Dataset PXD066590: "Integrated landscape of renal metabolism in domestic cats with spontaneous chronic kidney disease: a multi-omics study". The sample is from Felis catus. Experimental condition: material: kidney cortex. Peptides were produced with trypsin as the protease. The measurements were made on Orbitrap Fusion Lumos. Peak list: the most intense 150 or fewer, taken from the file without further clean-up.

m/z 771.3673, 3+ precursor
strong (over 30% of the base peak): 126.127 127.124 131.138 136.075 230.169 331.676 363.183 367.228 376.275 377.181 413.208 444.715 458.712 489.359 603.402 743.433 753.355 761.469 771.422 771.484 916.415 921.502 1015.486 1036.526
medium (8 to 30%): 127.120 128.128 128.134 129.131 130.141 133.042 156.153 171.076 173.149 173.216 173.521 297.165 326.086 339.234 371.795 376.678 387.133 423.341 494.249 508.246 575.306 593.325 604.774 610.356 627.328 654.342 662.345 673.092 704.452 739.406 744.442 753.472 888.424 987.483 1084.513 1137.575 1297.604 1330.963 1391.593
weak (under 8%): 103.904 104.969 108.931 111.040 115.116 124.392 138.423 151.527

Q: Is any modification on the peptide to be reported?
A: Yes, the peptide has a TMT 6/10/11-plex tag on the N-terminus, carbamidomethylation on C4, carbamidomethylation on C7, carbamidomethylation on C10 and a TMT 6/10/11-plex tag on K15.

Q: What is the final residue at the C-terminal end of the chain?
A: Lysine, written K.

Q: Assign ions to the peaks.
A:
m/z 376.275: y1
m/z 489.359: y2
m/z 603.402: y3
m/z 704.452: y4
m/z 761.469: y5
m/z 921.502: y6
m/z 1036.526: y7
m/z 1137.575: y8
m/z 1297.604: y9
m/z 367.228: b1
m/z 593.325: b3
m/z 297.165: b3^2
m/z 753.355: b4
m/z 377.181: b4^2
m/z 916.415: b5
m/z 458.712: b5^2
m/z 1015.486: b6
m/z 508.246: b6^2
m/z 1391.593: b9
m/z 339.234: a1
m/z 888.424: a5
m/z 387.133: int. PEC(+57.02)
m/z 133.042: Imm-C(cam)
m/z 136.075: Imm-Y
m/z 230.169: cleaved tag
m/z 126.127: tag reporter
m/z 127.120: tag reporter
m/z 127.124: tag reporter
m/z 128.128: tag reporter
m/z 128.134: tag reporter
m/z 129.131: tag reporter
m/z 130.141: tag reporter
m/z 131.138: tag reporter

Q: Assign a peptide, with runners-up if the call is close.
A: (+229.16)-HPEC(+57.02)YVC(+57.02)TDC(+57.02)GTNLK(+229.16)
Reliability: 0.99
Close rivals: none

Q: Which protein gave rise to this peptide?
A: PDZ and LIM domain 1 (PDLIM1, A0ABI7XWP8), residues 314 to 328.

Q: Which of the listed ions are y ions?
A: y1, y2, y3, y4, y5, y6, y7, y8 and y9.

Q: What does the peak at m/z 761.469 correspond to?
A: m/z 761.469 is due to y5, that is, the last 5 residues (GTNLK), charge 1+.